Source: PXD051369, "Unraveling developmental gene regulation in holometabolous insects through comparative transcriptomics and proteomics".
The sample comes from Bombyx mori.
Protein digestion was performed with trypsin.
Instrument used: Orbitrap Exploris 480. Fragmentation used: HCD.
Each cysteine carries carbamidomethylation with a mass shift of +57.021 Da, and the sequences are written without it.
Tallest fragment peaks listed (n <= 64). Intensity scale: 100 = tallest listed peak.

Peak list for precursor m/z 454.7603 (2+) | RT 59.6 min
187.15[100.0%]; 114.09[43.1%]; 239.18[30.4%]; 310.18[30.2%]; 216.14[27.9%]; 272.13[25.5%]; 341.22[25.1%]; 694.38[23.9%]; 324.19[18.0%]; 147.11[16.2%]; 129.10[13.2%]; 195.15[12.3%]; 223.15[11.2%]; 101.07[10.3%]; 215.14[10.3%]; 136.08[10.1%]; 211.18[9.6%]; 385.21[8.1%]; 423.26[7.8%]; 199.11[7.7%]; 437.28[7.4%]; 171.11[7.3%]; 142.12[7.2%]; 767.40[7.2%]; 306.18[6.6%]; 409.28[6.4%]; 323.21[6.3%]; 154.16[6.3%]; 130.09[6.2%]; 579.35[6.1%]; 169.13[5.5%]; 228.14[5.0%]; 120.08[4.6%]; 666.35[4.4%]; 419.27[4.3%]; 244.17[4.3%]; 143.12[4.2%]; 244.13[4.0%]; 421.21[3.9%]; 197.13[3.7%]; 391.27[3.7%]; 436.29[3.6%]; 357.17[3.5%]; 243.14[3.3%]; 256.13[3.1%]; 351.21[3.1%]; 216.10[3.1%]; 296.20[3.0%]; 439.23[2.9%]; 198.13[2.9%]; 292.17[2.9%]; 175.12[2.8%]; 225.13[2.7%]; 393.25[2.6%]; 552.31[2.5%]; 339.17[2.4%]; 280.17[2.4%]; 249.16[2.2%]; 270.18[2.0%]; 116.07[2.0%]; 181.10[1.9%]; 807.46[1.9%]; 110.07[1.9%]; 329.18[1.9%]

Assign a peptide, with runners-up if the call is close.
TIDGVLYK - very high

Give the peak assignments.
  129.10 y1-H2O
  130.09 y1-NH3
  136.08 imm(Y)
  147.11 y1
  187.15 a2
  197.13 b2-H2O
  215.14 b2
  270.18 int GVL
  272.13 int DGV
  292.17 y2-H2O
  310.18 y2
  385.21 int IDGV
  423.26 y3
  579.35 y5
  694.38 y6
  807.46 y7

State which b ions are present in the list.
b2.